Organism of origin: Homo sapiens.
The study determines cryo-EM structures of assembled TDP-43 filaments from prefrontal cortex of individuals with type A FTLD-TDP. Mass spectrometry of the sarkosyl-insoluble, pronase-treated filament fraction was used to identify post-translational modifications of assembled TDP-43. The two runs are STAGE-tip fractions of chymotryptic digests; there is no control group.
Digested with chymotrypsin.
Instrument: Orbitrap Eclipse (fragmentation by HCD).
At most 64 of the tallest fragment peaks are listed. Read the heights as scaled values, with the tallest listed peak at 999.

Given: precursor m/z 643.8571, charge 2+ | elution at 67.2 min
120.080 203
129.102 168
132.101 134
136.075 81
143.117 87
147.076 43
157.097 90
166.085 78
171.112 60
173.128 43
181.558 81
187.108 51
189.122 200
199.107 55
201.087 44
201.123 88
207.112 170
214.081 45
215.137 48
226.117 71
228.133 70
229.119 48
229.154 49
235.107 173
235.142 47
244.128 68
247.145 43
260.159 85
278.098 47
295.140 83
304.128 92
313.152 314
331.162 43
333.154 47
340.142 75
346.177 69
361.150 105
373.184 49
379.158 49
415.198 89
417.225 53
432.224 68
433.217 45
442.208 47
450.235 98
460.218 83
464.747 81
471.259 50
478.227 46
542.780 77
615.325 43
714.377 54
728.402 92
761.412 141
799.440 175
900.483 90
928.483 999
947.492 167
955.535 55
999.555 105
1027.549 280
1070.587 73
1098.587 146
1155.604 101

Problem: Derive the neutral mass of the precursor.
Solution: Computed: 1285.700 Da. Method: (m/z − 1.00728) × 2.

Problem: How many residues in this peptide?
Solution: It contains 13 residues.

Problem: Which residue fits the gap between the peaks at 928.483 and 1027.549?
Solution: The residue matching the gap of 99.066 is valine (V), residue mass 99.068.

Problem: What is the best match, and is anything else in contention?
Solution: {"SVQRGSLAEVAGL": 0.99}

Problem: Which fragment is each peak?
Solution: y1 = 132.101, y2-H2O = 171.112, b2 = 187.108, y2 = 189.122, internal VAG = 228.133, y3 = 260.159, b9++ = 464.747, b4 = 471.259, b6 = 615.325, b7 = 728.402, b8 = 799.440, a9 = 900.483, b9 = 928.483, a10 = 999.555, b10 = 1027.549, a11 = 1070.587, b11 = 1098.587, b12 = 1155.604